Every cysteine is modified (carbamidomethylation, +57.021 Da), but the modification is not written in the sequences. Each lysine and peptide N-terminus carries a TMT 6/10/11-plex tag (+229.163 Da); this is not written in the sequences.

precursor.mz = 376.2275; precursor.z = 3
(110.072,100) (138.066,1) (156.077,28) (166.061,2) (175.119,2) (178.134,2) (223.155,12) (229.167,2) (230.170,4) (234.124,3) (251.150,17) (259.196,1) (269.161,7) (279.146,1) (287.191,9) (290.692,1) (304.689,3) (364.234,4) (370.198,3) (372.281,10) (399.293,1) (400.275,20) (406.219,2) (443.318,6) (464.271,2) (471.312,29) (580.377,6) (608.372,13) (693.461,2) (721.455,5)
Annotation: 156.077 [y1 +H], 269.161 [y2 +I], 406.219 [y3 +H], 287.191 [b1 +G], 400.275 [b2 +L], 471.312 [b3 +A], 608.372 [b4 +H], 304.689 [b4^2], 721.455 [b5 +L], 138.066 [y1-18], 251.150 [y2-18], 259.196 [a1], 372.281 [a2], 443.318 [a3], 580.377 [a4], 693.461 [a5], 364.234 [int LHI], 110.072 [immonium H], 230.170 [tag ion]
Proposed peptide: GLAHLHIH, probability 99%
PTMs: only the fixed ones | Theoretical neutral mass: 1125.6610 Da | Precursor mass error: -0.3 ppm | Share of listed intensity explained: 90% | Species: Homo sapiens | Specificity: one end was not made by the enzyme

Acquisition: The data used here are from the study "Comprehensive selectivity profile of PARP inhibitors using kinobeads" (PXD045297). Organism(s): Homo sapiens. Recorded for this sample: material: lysate mix of HEK293, K-562, HepG2 cells and placenta; method: kinobeads pull-down, TMT labelled. Protease for the digest: trypsin.